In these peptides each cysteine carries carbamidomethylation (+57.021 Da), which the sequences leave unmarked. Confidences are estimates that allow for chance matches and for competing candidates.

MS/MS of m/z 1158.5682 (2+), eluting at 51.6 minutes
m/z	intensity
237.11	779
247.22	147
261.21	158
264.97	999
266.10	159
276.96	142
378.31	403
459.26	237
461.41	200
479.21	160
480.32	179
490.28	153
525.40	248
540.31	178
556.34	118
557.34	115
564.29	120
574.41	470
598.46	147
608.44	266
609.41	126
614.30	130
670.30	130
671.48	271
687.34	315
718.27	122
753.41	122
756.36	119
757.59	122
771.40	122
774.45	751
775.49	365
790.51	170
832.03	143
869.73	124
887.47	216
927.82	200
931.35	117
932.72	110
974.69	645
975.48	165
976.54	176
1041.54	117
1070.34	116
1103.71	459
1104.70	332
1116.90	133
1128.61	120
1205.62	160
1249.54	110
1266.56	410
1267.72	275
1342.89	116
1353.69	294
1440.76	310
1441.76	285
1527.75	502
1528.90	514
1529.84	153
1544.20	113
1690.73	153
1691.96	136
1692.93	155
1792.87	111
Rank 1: TYLFTYSSSYESLSLDQLAK
Confidence: high, 99%
Close rivals: n/a
Mods: none | Mass error: +0.4 ppm | Explained intensity: 67% | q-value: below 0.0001
Peak labels: {"b2": 264.97, "a2": 237.11, "y7": 774.45, "y9": 974.69, "y14 iso1": 1528.90, "y14": 1527.75, "y5": 574.41, "y10": 1103.71, "y11": 1266.56, "b3": 378.31, "y7 iso1": 775.49, "y10 iso1": 1104.70, "y6": 687.34, "y13": 1440.76, "y12": 1353.69, "y13 iso1": 1441.76, "y11 iso1": 1267.72, "b5-H2O": 608.44, "b4": 525.40, "y4": 459.26, "y8": 887.47, "y15": 1690.73, "a5": 598.46, "b2-H2O": 247.22, "y6-NH3": 670.30, "b5-H2O iso1": 609.41, "b6-H2O": 771.40, "y7-H2O": 756.36, "y5-H2O": 556.34}

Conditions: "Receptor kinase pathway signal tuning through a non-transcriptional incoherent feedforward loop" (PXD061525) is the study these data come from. Sampled organism(s): Arabidopsis thaliana. Experimental condition: treatment: CLE45 peptide; material: roots; dose: 20 nM; time: 3 h treatment; extract: anti-GFP immunoprecipitate, gel lane 15-250 kDa. Digest: trypsin. The instrument was Orbitrap Fusion. Low-resolution MS/MS; allow 0.5 m/z on fragment masses.